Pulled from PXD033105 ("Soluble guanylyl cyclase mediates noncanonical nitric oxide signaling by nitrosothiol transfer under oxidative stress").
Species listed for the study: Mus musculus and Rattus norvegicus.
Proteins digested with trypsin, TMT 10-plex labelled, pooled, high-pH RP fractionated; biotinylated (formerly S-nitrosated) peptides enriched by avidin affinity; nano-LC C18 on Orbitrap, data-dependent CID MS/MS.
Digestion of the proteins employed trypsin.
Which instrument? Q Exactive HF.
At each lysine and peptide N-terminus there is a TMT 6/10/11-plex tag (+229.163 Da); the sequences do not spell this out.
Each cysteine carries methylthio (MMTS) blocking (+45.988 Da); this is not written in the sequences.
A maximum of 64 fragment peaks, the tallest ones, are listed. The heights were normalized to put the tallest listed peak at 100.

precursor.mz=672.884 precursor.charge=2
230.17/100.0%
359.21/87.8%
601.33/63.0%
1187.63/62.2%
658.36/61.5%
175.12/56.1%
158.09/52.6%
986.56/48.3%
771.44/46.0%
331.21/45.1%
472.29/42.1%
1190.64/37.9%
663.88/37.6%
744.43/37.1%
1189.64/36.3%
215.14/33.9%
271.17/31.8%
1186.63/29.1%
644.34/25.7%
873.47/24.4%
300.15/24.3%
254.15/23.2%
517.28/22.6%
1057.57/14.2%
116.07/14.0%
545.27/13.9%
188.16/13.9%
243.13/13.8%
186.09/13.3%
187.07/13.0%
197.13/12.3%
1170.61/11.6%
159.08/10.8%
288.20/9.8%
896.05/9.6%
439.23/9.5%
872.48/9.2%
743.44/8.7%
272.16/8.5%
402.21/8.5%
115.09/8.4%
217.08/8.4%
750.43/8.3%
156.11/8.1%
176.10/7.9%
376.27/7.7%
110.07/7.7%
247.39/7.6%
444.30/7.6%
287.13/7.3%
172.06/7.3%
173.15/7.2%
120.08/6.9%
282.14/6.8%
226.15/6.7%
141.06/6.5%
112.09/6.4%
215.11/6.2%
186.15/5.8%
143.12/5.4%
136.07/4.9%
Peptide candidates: {"ELEGLTGQLR": 0.99}
Monoisotopic mass: 1343.7612 Da
Bonds covered: 8 of 9
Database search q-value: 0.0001
Source protein: Golgin subfamily A member 2 (Golga2, Q62839)
Species: Rattus norvegicus
Neutral mass: 1343.753 Da
Order taken from the database: G7-Q8
Annotation:
ion	m/z
immonium R-17	112.09
internal TG-18	141.06
y1-17	158.09
internal TG	159.08
y1	175.12
internal GQ	186.09
internal EG	187.07
internal LT-18	197.13
internal LT	215.14
tag ion	230.17
internal LE	243.13
internal GLT-18	254.15
y2-17	271.17
internal GLT	272.16
internal LEG-18	282.14
internal TGQ	287.13
y2	288.20
internal LEG	300.15
a1	331.21
b1	359.21
a2	444.30
b2	472.29
b3	601.33
b4	658.36
precursor-18^2	663.88
a5	743.44
y7	744.43
b5	771.44
b6	872.48
y8	873.47
y9	986.56
b8	1057.57